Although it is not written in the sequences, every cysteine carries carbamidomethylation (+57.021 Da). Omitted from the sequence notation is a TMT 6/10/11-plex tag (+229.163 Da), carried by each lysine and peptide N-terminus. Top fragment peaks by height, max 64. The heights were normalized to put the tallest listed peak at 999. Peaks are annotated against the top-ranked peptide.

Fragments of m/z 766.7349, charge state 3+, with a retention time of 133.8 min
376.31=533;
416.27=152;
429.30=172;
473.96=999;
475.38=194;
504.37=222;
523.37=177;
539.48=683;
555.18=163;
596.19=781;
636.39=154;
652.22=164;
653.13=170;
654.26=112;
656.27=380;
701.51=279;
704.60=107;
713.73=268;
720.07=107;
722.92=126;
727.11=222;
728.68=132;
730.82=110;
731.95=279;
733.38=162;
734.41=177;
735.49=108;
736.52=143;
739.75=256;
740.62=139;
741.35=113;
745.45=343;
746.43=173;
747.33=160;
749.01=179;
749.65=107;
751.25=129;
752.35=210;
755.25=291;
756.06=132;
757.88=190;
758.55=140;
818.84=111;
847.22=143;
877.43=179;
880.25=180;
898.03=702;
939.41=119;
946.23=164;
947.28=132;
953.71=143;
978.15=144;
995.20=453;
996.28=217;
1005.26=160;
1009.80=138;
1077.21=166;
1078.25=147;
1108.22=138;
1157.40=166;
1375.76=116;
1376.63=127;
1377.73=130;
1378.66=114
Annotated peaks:
* 376.31 = y1
* 416.27 = b2
* 473.96 = b7^2
* 504.37 = y2
* 539.48 = b8^2
* 596.19 = b9^2
* 652.22 = b10^2
* 733.38 = b5
* 758.55 = b12-H2O^2
* 847.22 = b6
* 880.25 = y5
* 898.03 = b14^2
* 995.20 = y6
* 996.28 = y6 13C
First choice: SVPGYNVMILDDNM[Oxidation]QK (fairly high, 90%)
Monoisotopic mass: 2297.1801 Da
Share of listed intensity explained: 40%
Bond coverage: 10 of 15
From protein: Acyl-CoA synthetase short-chain family member 3, mitochondrial (ACSS3, Q9H6R3)
Residues: 478-493
Organism: Homo sapiens
Stretches of unproven order: S1-V2, P3-Y5, D12-M14

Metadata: The biological source of the sample is Homo sapiens. The sample: run type: fraction series; material: hiPSC-derived pancreatic endocrine cells and adult pancreatic islets (mixed in TMT pool); extract: basic pH reversed-phase peptide fraction. enzyme=trypsin. Instrument: Orbitrap Fusion (fragmentation by CID). Fragments were measured at unit resolution, so match them within 0.5 m/z.